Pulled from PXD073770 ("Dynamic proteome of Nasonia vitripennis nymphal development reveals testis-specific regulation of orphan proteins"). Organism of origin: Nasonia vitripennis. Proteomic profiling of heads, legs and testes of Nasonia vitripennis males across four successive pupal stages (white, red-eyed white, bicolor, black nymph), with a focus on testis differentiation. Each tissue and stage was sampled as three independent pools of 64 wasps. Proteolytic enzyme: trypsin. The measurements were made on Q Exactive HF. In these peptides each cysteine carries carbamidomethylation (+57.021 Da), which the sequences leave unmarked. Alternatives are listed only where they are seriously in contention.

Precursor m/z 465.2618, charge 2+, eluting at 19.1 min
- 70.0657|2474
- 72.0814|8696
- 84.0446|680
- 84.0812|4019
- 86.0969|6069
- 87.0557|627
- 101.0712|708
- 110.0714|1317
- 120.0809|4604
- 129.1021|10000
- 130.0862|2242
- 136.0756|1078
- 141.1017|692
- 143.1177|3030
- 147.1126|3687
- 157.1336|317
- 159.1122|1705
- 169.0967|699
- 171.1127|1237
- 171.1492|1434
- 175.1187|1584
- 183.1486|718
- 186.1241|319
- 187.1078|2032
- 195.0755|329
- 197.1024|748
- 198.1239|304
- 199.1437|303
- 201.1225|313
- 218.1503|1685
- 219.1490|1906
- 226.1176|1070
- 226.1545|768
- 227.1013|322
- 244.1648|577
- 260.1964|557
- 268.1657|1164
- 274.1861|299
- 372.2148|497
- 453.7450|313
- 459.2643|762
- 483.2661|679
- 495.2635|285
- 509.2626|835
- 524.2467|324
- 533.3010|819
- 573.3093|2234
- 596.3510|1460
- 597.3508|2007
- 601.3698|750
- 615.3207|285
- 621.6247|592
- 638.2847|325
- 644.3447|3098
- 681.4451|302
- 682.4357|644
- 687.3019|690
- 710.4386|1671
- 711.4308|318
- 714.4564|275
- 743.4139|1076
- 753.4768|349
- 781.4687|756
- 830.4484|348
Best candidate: VSVANGQVR
Match probability: 99%
Mods: none | Formula: C38H68N14O13 | Monoisotopic mass: 928.5090 Da | Cleavages seen: 7 of 8 | Protein: Rieske domain-containing protein (A0A7M7H9V1) | Protein positions: 97-105 | Taxon: Nasonia vitripennis | Measured neutral mass: 928.509 Da | Residues whose order the peaks leave open: G6-Q7
Labelled peaks: {"72.08": "immonium V", "84.04": "immonium Q-NH3", "87.06": "immonium N", "101.07": "immonium Q", "159.11": "a(2)", "169.10": "b(2)-H2O", "175.12": "y(1)", "187.11": "b(2)", "268.17": "b(3)-H2O", "274.19": "y(2)", "372.21": "y(7)^2", "459.26": "y(4)", "573.31": "y(5)", "644.34": "y(6)", "743.41": "y(7)", "830.45": "y(8)"}